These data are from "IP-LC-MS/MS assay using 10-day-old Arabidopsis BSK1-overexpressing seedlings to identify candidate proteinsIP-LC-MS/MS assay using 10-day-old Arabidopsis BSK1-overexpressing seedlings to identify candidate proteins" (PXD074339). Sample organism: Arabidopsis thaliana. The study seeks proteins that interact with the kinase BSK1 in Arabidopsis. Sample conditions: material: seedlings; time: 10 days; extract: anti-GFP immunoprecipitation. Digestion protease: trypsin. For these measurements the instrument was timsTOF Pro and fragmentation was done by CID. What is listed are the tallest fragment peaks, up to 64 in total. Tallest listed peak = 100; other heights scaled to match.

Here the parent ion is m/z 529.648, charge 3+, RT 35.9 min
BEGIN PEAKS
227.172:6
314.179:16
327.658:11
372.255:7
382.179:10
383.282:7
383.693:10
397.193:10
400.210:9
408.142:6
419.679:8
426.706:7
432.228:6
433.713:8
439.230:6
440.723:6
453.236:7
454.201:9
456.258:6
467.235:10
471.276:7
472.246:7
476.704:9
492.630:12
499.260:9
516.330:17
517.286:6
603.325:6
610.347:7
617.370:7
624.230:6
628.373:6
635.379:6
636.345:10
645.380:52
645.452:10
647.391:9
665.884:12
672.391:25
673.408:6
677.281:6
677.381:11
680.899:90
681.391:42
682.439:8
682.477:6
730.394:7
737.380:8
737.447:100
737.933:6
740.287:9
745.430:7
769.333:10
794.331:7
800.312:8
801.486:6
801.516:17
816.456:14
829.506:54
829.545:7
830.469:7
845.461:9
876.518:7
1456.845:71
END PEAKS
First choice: ILLREGFIENVRK 90%
Calculated mass: 1585.9304 Da
From protein: Small ribosomal subunit protein uS8c (rps8, P56801)
Position in protein: 38-50
Organism: Arabidopsis thaliana
Order not shown by the fragments: L3-G6, N10-K13
Assignments:
| m/z | ion |
|---|---|
| 383.282 | internal LLR |
| 516.330 | y4 |
| 645.380 | y5 |
| 672.391 | y11-NH3++ |
| 680.899 | y11++ |
| 682.439 | b6 |
| 737.447 | y12++ |
| 801.516 | a7 |
| 829.506 | b7 |
| 1456.845 | y12-NH3 |